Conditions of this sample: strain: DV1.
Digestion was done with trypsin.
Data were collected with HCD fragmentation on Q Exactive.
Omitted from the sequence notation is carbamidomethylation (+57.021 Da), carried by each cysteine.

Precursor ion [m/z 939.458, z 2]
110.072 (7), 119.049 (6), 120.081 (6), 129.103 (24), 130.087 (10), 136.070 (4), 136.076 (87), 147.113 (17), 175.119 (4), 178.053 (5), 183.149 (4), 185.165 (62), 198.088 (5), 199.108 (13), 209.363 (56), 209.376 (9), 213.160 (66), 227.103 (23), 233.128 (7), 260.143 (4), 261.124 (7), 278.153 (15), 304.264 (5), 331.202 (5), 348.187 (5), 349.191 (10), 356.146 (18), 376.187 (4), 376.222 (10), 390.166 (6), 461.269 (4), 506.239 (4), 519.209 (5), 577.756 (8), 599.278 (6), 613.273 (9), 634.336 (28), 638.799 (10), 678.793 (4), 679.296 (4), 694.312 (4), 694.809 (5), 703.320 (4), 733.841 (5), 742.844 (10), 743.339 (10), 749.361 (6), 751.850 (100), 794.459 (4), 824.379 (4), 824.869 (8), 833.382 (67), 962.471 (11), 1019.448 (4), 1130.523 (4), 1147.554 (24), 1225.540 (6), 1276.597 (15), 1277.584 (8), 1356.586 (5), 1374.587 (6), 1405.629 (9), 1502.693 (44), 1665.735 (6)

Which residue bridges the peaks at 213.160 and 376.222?
The match is tyrosine (Y): gap 163.062, residue mass 163.063.

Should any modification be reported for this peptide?
No.

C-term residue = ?
Lysine, written K.

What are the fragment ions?
147.113 is y1 +K; 278.153 is y2 +M; 349.191 is y3 +A; 634.336 is y5 +RE; 749.361 is y6 +D; 962.471 is y8 +NV; 1147.554 is y10 +GQ; 1276.597 is y11 +E; 638.799 is y11++; 1405.629 is y12 +E; 703.320 is y12++; 1502.693 is y13 +P; 751.850 is y13++; 833.382 is y14++ +Y; 213.160 is b2 +LV; 376.222 is b3 +Y; 129.103 is y1-H2O; 130.087 is y1-NH3; 260.143 is y2-H2O; 261.124 is y2-NH3; 1130.523 is y10-NH3; 694.312 is y12-H2O++; 694.809 is y12-NH3++; 742.844 is y13-H2O++; 743.339 is y13-NH3++; 824.379 is y14-H2O++; 824.869 is y14-NH3++; 185.165 is a2; 199.108 is internal PE-CO; 227.103 is internal PE; 356.146 is internal PEE; 390.166 is internal YPE; 519.209 is internal YPEE; 136.076 is immonium Y

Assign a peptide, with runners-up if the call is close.
LVYPEEGQNVDREAMK 0.99

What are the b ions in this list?
b2 and b3.

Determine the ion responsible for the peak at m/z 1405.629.
You are looking at y12 at m/z 1405.629, which corresponds to the last 12 residues (EEGQNVDREAMK), charge 1+.